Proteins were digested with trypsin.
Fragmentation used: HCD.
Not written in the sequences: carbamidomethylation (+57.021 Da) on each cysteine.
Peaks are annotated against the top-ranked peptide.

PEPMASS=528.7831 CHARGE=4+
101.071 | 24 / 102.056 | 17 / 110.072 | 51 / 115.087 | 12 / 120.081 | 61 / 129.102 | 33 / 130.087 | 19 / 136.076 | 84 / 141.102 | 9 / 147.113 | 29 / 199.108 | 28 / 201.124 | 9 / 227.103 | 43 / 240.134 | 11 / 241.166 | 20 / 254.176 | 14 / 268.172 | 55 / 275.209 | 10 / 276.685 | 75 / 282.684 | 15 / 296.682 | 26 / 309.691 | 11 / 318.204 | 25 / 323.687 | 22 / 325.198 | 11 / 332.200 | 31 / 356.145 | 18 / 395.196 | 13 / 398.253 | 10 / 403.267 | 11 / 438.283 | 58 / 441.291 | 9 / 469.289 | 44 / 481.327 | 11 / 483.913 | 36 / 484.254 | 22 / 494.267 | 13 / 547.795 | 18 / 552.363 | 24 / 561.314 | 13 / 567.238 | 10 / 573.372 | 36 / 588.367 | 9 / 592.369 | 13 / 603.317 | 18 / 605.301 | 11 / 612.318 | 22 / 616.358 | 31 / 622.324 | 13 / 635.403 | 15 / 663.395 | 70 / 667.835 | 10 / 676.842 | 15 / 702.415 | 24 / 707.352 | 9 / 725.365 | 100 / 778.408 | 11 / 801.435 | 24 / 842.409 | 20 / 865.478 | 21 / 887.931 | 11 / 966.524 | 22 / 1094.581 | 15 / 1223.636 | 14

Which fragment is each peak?
- 725.365: y13++
- 136.076: imm. Y
- 663.395: b6
- 438.283: b4
- 268.172: b5++
- 227.103: internal PE
- 483.913: y13+++
- 573.372: y5
- 129.102: y1-H2O
- 332.200: b6++
- 147.113: y1
- 199.108: internal PE-CO
- 101.071: imm. Q
- 702.415: y6
- 612.318: y11++
- 966.524: y8
- 323.687: b6-NH3++
- 865.478: y7
- 130.087: y1-NH3
- 547.795: y10++
- 603.317: y11-H2O++
- 356.145: internal PEE
- 102.056: imm. E
- 676.842: y12++
- 635.403: a6
- 1094.581: y10
- 1223.636: y11
- 325.198: b3
- 403.267: y3
- 275.209: y2
- 667.835: y12-H2O++
- 141.102: a2

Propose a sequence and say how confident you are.
#1 APRLPQPEEGATYEGIQKK (fairly confident)
#2 APRIPQPEEGATYEGIQKK (doubtful)
I/L variants: identical fragment masses.
Likely interfering peptide: RLQAFQGYQVTM[+15.9949]K (3+), giving y3 395.196, b3 398.253, b4 469.289, y4 494.267, b5 616.358, y5 622.324, b7 801.435, y7 842.409